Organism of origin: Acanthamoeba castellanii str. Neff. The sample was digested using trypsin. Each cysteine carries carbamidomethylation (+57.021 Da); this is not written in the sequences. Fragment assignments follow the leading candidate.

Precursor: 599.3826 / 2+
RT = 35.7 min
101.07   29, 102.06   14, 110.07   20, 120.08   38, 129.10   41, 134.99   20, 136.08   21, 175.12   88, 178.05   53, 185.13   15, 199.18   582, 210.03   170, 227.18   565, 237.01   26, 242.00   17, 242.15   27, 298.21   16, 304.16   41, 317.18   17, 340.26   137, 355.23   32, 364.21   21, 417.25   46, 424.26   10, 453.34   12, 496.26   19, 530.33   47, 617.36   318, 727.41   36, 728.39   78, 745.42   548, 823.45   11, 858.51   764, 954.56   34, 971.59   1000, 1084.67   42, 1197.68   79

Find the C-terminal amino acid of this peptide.
Arginine, written R.

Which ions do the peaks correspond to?
  175.12 y1
  304.16 y2
  417.25 y3
  530.33 y4
  617.36 y5
  745.42 y6
  858.51 y7
  971.59 y8
  1084.67 y9
  227.18 b2
  340.26 b3
  453.34 b4
  727.41 y6-18
  728.39 y6-17
  364.21 y6-18(2+)
  954.56 y8-17
  199.18 a2
  242.15 int. LQ
  355.23 int. ILQ
  101.07 imm. Q
  102.06 imm. E

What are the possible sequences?
LIILQSLIER [99%]